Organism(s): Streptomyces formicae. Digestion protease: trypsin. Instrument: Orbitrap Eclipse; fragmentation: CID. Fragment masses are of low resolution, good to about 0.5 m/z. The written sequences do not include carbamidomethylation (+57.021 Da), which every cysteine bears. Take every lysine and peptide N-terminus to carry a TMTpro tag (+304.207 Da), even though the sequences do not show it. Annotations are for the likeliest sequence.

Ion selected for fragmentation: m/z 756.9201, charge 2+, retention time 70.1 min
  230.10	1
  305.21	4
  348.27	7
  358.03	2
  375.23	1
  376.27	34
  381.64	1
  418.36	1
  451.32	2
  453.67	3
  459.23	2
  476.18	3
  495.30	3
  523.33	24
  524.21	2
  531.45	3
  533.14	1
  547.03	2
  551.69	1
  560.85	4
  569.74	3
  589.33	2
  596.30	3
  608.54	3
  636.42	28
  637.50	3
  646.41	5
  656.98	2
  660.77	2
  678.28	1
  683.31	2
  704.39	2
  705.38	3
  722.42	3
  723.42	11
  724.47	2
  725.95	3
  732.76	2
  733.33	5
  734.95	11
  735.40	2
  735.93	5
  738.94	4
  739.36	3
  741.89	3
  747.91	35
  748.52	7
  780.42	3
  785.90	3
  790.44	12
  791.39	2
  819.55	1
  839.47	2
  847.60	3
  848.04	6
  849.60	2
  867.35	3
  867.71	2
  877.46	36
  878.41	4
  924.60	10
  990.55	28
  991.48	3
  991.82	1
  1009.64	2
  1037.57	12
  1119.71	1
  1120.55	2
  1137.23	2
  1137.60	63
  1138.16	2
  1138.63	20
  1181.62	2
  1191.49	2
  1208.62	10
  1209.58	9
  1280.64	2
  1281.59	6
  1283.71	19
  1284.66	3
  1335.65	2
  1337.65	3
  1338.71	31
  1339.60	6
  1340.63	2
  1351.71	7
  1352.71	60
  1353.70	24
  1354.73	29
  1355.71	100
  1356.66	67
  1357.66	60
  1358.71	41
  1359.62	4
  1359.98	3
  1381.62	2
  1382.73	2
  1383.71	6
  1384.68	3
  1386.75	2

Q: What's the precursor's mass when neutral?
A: First m/z − 1.00728, then × 2: 1511.826 Da.

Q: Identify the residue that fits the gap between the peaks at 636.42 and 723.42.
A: Measured gap 87.00 versus residue mass 87.03: a match to serine (S).

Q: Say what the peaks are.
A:
ion	m/z
a1	348.27
y3	375.23
b1	376.27
y4-NH3	459.23
y4	476.18
a2	495.30
b2	523.33
b2 13C	524.21
y5	589.33
a3	608.54
b3	636.42
b3 13C	637.50
y6	646.41
b4-H2O	705.38
b4	723.42
b4 13C	724.47
y7	733.33
precursor-H2O(2+)	747.91
b5	780.42
y8	790.44
y8 13C	791.39
b6-H2O	849.60
y9	877.46
y9 13C	878.41
b7	924.60
y10	990.55
y10 13C	991.48
b8	1037.57
y11	1137.60
b11	1338.71
b11 13C	1339.60

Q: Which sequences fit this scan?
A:
1) AFLSGSGLTAER: confident, 99%

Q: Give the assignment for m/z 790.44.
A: m/z 790.44 is assigned as y8, that is, the last 8 residues (GSGLTAER), charge 1+.

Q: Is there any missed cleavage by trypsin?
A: There are none.